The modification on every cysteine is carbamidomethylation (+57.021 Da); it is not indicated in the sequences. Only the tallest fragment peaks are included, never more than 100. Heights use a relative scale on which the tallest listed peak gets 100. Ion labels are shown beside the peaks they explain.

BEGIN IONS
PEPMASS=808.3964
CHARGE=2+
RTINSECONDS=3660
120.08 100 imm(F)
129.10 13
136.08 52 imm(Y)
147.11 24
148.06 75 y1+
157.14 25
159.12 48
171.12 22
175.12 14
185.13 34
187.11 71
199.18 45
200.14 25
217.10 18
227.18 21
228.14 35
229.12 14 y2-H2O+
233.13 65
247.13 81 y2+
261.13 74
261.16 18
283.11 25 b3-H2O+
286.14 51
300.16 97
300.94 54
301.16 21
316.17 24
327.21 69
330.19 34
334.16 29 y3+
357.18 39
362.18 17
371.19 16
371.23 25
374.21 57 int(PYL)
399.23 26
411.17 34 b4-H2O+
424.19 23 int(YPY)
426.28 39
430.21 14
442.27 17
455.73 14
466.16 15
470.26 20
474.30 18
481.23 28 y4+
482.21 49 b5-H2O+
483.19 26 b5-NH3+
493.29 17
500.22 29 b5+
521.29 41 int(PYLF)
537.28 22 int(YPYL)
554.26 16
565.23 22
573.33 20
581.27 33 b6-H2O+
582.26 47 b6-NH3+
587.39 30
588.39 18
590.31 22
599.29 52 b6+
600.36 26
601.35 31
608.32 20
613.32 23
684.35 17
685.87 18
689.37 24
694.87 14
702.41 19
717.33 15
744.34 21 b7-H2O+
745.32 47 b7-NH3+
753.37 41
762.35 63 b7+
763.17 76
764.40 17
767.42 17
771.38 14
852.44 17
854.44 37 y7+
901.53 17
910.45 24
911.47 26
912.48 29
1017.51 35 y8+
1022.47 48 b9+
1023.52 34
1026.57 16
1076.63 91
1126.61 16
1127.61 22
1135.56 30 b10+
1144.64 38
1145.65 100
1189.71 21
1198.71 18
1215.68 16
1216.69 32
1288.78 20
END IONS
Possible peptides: {"EGNQAVYPYLFSVE": "99%"}
PTMs: none; Chemical formula: C75H106N16O24; Mass error: +13.4 ppm; Share of listed intensity explained: 33%; Backbone bonds with an ion: 8 of 13; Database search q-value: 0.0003; Observed mass: 1614.778 Da

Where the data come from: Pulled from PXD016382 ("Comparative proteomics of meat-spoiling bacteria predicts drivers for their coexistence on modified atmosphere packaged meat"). The sample: material: bacterial cells; medium: meat simulation medium; time: exponential growth phase. The protease used was trypsin. Precursors were fragmented using HCD; instrument: Q Exactive HF-X.